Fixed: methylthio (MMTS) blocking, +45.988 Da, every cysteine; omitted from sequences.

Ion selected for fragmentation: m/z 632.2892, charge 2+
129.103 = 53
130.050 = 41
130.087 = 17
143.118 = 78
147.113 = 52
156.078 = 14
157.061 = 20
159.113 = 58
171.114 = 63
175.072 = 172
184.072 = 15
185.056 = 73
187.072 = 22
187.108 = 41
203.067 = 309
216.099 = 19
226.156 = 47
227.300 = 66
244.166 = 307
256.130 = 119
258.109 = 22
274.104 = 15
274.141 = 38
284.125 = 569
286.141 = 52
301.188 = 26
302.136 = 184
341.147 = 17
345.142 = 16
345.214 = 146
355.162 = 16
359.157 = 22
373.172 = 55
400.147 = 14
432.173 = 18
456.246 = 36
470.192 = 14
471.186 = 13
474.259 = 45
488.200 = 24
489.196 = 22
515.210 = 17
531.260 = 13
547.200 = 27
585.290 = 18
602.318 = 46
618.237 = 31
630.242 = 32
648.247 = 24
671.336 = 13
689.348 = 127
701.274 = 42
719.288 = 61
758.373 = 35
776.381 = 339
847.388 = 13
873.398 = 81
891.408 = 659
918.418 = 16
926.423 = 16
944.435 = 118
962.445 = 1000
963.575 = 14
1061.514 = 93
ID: DSVADSSQETPK, almost certain
Monoisotopic mass: 1262.5626 Da; Error: +1.0 ppm; Matched intensity: 89%; Bonds covered: 10 of 11; Observed mass: 1262.564 Da
Identified fragments:
  129.103 y(1)-H2O
  130.087 y(1)-NH3
  143.118 VA-CO internal
  147.113 y(1)
  159.113 SV-CO internal
  171.114 VA internal
  175.072 a(2)
  185.056 b(2)-H2O
  187.072 AD internal
  187.108 SV internal
  203.067 b(2)
  216.099 SQ internal
  226.156 y(2)-H2O
  244.166 y(2)
  258.109 QE internal
  274.104 ADS internal
  274.141 a(3)
  284.125 b(3)-H2O
  286.141 VAD internal
  302.136 b(3)
  341.147 QET-H2O internal
  345.142 SQE internal
  345.214 y(3)
  355.162 b(4)-H2O
  359.157 QET internal
  373.172 b(4)
  432.173 SSQE internal
  456.246 y(4)-H2O
  470.192 b(5)-H2O
  474.259 y(4)
  488.200 b(5)
  531.260 y(10) 2+
  585.290 y(5)-NH3
  602.318 y(5)
  671.336 y(6)-H2O
  689.348 y(6)
  758.373 y(7)-H2O
  776.381 y(7)
  873.398 y(8)-H2O
  891.408 y(8)
  944.435 y(9)-H2O
  962.445 y(9)
  1061.514 y(10)

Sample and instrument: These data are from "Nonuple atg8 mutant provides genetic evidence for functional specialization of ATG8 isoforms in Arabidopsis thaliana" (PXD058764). Sample species: Arabidopsis thaliana. Sample details: strain: Col-0; material: seedlings, 7-day-old; extract: streptavidin pull-down of biotinylated proteins, on-bead trypsin digest. Digestion of the proteins employed trypsin. Fragmentation by HCD; spectra measured on Orbitrap Exploris 480.